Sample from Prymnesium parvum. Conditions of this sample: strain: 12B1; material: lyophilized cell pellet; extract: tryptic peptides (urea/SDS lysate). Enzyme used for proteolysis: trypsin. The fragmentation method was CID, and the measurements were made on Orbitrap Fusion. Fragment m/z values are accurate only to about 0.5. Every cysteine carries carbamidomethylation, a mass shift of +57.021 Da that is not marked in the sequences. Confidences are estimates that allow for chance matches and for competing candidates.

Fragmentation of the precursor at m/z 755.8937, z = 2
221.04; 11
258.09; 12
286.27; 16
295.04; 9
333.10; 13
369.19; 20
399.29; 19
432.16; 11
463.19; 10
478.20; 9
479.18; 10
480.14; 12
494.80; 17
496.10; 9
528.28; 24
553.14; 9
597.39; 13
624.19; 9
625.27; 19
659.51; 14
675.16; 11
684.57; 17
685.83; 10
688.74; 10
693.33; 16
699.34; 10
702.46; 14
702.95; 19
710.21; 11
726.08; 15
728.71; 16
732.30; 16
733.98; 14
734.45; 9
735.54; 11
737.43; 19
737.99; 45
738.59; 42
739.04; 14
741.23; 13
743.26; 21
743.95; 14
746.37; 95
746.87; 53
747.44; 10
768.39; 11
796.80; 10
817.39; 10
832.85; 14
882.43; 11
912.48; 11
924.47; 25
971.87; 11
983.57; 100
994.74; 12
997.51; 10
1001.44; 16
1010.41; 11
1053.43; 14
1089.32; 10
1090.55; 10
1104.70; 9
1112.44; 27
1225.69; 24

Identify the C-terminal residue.
K, that is, lysine.

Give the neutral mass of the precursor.
A neutral mass of 1509.773 Da follows from (m/z − 1.00728) × 2.

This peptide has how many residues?
Residue count: 14.

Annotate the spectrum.
258.09 [a(2)], 286.27 [b(2)], 399.29 [b(3)], 463.19 [y(5)], 528.28 [b(4)], 597.39 [a(5)], 625.27 [b(5)], 659.51 [y(7)], 738.59 [b(6)], 746.87 [prec-H2O++], 983.57 [y(10)], 1112.44 [y(11)], 1225.69 [y(12)]

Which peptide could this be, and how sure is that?
WVLEPINPVGDGSK
Chance of being right: 99%

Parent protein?
Uncharacterized protein (AB1Y20_017915, A0AB34JLZ9), residues 151 to 164.

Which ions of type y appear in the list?
y5, y7, y10, y11 and y12.

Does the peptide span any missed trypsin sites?
None were missed.

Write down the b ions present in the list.
b2, b3, b4, b5 and b6.